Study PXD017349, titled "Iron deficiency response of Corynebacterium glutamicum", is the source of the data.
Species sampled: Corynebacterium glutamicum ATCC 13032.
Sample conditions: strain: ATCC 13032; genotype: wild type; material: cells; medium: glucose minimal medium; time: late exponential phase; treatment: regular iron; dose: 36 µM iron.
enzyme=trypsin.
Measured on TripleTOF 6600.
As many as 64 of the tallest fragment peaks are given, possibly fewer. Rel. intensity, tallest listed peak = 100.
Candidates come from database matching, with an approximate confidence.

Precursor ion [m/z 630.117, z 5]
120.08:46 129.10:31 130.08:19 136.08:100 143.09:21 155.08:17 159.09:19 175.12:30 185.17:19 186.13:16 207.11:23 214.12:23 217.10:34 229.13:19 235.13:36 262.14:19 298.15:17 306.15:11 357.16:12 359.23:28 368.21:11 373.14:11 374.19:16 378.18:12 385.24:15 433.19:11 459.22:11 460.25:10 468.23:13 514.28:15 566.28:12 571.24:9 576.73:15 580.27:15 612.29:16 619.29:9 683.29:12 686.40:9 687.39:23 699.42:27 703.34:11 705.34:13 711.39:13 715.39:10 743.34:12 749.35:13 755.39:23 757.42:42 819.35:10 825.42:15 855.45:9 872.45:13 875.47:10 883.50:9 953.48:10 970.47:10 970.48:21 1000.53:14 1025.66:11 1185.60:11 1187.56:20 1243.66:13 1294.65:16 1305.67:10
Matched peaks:
y1: 175.12
y3: 359.23
y7: 755.39
y9: 970.47
y13: 1294.65
y4-NH3++: 229.13
b15-NH3++: 825.42
immonium F: 120.08
immonium Y: 136.08
Best hit: VYAAAVLAEHQQHTFWGPGLSQGHSDALR, 60%